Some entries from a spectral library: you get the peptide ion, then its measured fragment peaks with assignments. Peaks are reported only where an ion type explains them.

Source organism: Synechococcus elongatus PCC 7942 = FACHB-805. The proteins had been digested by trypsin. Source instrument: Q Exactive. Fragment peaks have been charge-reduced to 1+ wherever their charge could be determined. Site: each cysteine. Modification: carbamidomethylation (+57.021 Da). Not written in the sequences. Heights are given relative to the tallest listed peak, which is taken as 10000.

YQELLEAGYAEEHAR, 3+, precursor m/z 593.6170
m/z=110.071, I=230 imm H
m/z=112.087, I=250 imm R-NH3
m/z=136.076, I=10000 imm Y
m/z=158.092, I=345 y1-NH3
m/z=175.119, I=2367 y1
m/z=215.139, I=1947 internal-EL-CO
m/z=243.135, I=1560 internal-EL
m/z=246.156, I=399 y2
m/z=275.102, I=447 b2-NH3
m/z=292.129, I=1252 b2
m/z=356.221, I=402 internal-ELL
m/z=383.215, I=703 y3
m/z=421.171, I=254 b3
m/z=512.259, I=452 y4
m/z=641.299, I=491 y5
m/z=712.334, I=1333 y6
m/z=932.423, I=1533 y8
m/z=1003.462, I=645 y9
m/z=1132.500, I=570 y10
Estimated confidence: near certain, 99%

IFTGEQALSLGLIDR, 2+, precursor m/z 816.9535
m/z=120.081, I=7183 imm F
m/z=141.065, I=633 internal-TG-H2O
m/z=159.076, I=1713 internal-TG
m/z=175.119, I=6064 y1
m/z=187.071, I=944 internal-GE
m/z=233.164, I=7534 a2
m/z=249.121, I=870 internal-FT
m/z=261.159, I=5459 b2
m/z=288.118, I=1774 internal-TGE
m/z=290.145, I=1572 y2
m/z=314.207, I=604 internal-LSL
m/z=315.130, I=997 internal-GEQ
m/z=403.232, I=571 y3
m/z=416.180, I=771 internal-TGEQ
m/z=516.320, I=619 y4
m/z=573.334, I=4121 y5
m/z=686.421, I=1874 y6
m/z=773.449, I=10000 y7
m/z=886.538, I=3977 y8
m/z=957.574, I=5391 y9
m/z=1085.627, I=4143 y10
m/z=1214.663, I=638 y11
m/z=1271.696, I=3931 y12
m/z=1372.755, I=3010 y13
Estimated confidence: near certain, 99%

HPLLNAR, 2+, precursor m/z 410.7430
m/z=110.071, I=10000 imm H
m/z=112.087, I=151 imm R-NH3
m/z=158.093, I=172 y1-NH3
m/z=175.118, I=603 y1
m/z=183.149, I=1311 internal-PL-CO
m/z=211.144, I=585 internal-PL
m/z=235.118, I=1157 b2
m/z=246.157, I=161 y2
m/z=330.191, I=851 b3-H2O
m/z=343.174, I=213 y3-NH3
m/z=360.198, I=338 y3
m/z=473.282, I=1764 y4
m/z=509.309, I=133 internal-PLLNA
m/z=586.365, I=1785 y5
m/z=683.418, I=4900 y6
Estimated confidence: near certain, 99%

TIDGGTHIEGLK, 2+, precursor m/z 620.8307
m/z=110.072, I=575 imm H
m/z=129.102, I=714 y1-H2O
m/z=130.086, I=621 y1-NH3
m/z=147.113, I=756 y1
m/z=187.144, I=10000 a2
m/z=215.139, I=1226 b2
m/z=317.219, I=316 y3
m/z=330.166, I=243 b3
m/z=428.252, I=127 y4-H2O
m/z=446.258, I=459 y4
m/z=559.345, I=221 y5
m/z=682.308, I=110 b7
m/z=696.409, I=162 y6
m/z=911.494, I=726 y9
m/z=1008.509, I=166 y10-H2O
m/z=1026.520, I=3381 y10
Estimated confidence: near certain, 99%

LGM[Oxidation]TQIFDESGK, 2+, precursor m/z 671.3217
m/z=120.081, I=1108 imm F
m/z=129.102, I=2357 y1-H2O
m/z=130.086, I=821 y1-NH3
m/z=143.118, I=591 a2
m/z=147.113, I=1411 y1
m/z=171.113, I=2625 b2
m/z=186.124, I=795 y2-H2O
m/z=204.134, I=2527 y2
m/z=205.064, I=1656 internal-GM[Oxidation]
m/z=212.103, I=1753 internal-TQ-H2O
m/z=230.114, I=1394 internal-TQ
m/z=231.080, I=513 internal-M[Oxidation]T-H2O
m/z=245.077, I=441 internal-DE
m/z=249.090, I=1137 internal-M[Oxidation]T
m/z=254.151, I=730 b3-CH4SO
m/z=288.101, I=886 internal-GM[Oxidation]T-H2O
m/z=291.166, I=5273 y3
m/z=306.112, I=793 internal-GM[Oxidation]T
m/z=318.148, I=3015 b3
m/z=325.186, I=530 internal-TQI-H2O
m/z=343.199, I=507 internal-TQI
m/z=377.149, I=676 internal-M[Oxidation]TQ
m/z=401.186, I=551 b4-H2O
m/z=402.199, I=1292 y4-H2O
m/z=419.195, I=504 b4
m/z=420.208, I=3672 y4
m/z=529.243, I=928 b5-H2O
m/z=535.237, I=3940 y5
m/z=547.253, I=820 b5
m/z=664.290, I=515 y6-H2O
m/z=682.305, I=10000 y6
m/z=795.390, I=7114 y7
m/z=906.415, I=1362 y8-NH3
m/z=923.445, I=2764 y8
m/z=1024.494, I=6396 y9
m/z=1164.558, I=825 y11-CH4SO
m/z=1228.561, I=600 y11
Estimated confidence: near certain, 99%

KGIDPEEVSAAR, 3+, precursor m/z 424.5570
m/z=112.087, I=626 imm R-NH3
m/z=141.102, I=479 b3-H2O²⁺
m/z=158.093, I=1211 y1-NH3
m/z=175.119, I=4413 y1
m/z=186.123, I=595 b2
m/z=229.131, I=1288 y2-NH3
m/z=246.156, I=1536 y2
m/z=299.208, I=903 b3
m/z=317.190, I=1372 y3
m/z=356.144, I=514 internal-PEE
m/z=396.222, I=497 b4-H2O
m/z=404.225, I=10000 y4
m/z=414.235, I=4313 b4
m/z=503.293, I=2779 y5
m/z=511.289, I=496 b5
m/z=614.327, I=499 y6-H2O
m/z=632.337, I=1566 y6
m/z=640.334, I=1780 b6
m/z=769.367, I=2216 b7
Estimated confidence: near certain, 99%